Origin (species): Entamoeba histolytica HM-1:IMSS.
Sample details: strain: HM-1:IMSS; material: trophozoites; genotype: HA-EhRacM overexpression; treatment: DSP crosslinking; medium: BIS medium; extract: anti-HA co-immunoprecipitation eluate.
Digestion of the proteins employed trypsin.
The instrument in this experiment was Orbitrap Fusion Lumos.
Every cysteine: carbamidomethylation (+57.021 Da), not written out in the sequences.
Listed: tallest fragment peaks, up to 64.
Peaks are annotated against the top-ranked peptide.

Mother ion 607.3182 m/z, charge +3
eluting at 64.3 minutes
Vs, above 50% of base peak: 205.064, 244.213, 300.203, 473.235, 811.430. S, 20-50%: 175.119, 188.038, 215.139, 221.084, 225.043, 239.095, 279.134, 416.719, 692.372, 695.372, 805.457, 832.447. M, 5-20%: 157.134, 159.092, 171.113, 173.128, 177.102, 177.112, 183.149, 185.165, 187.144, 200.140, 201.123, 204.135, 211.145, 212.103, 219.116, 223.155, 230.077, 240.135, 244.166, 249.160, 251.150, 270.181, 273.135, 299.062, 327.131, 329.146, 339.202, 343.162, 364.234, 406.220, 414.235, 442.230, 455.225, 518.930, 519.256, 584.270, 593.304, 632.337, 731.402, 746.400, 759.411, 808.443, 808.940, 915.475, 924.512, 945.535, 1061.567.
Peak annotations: y4 at 473.235, y7 +PLQ at 811.430, y7 2+ at 406.220, y8 +I at 924.512, y9 +H at 1061.567, y14 2+ at 808.443, b2 +GM[Oxidation] at 205.064, y4-H2O at 455.225, y5-NH3 at 584.270, b3-CH4SO at 240.135, b7-CH4SO at 695.372, internal-PND at 327.131, internal-VDN at 329.146, internal-PLQ at 339.202, internal-DNI at 343.162, internal-IIH at 364.234, internal-VDNI at 442.230, y14 2+ M+1 at 808.940
Proposed sequence: GM[Oxidation]VDNIIHIPLQPNDK, probability 90%
Molecular formula: C79H130N22O25S; Precursor mass error: +1.6 ppm; Share of listed intensity explained: 34%; Backbone bonds with an ion: 5 of 15; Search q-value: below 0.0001; Source protein: CUE domain-containing protein (EHI_006830, C4M0F6); Residues: 313-328; Species: Entamoeba histolytica